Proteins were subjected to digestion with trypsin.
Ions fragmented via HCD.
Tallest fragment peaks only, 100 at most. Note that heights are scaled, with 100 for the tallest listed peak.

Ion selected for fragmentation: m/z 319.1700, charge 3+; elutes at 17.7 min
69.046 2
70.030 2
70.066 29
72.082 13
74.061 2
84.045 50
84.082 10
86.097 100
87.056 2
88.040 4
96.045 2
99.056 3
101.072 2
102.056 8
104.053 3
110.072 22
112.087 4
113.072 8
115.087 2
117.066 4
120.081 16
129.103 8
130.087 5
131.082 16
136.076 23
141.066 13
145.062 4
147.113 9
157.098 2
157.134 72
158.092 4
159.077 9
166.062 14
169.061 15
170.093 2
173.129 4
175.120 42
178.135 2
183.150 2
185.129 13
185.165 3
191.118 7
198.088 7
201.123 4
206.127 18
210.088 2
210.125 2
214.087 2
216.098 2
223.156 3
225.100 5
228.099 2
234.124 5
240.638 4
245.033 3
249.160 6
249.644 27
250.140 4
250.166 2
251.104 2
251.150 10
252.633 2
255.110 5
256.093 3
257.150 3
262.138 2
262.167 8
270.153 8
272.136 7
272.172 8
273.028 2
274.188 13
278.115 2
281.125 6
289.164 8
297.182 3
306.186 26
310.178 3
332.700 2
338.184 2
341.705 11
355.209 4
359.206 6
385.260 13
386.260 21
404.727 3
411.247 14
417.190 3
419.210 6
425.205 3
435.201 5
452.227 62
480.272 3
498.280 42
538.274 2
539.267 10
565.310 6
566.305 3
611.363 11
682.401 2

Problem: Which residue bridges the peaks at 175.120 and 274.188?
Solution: A gap of 99.068 fits valine (V), residue mass 99.068.

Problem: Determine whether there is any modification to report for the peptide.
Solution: Nope.

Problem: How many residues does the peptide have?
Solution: 9 residues long.

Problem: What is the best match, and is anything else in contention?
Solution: EGSALSHVR - very high

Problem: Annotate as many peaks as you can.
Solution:
- 72.082: Imm-V
- 84.045: Imm-E-H2O
- 86.097: Imm-L/I
- 102.056: a1
- 110.072: Imm-H
- 112.087: Imm-R-NH3
- 158.092: y1-NH3
- 159.077: a2
- 169.061: b2-H2O
- 175.120: y1
- 198.088: int GSA-H2O
- 206.127: y3²⁺
- 216.098: int GSA
- 240.638: y4-H2O²⁺
- 249.644: y4²⁺
- 256.093: b3-H2O
- 257.150: y7³⁺
- 274.188: y2
- 297.182: y5-H2O²⁺
- 306.186: y5²⁺
- 332.700: y6-H2O²⁺
- 338.184: int LSH
- 341.705: y6²⁺
- 404.727: y8-H2O²⁺
- 411.247: y3
- 480.272: y4-H2O
- 498.280: y4
- 611.363: y5
- 682.401: y6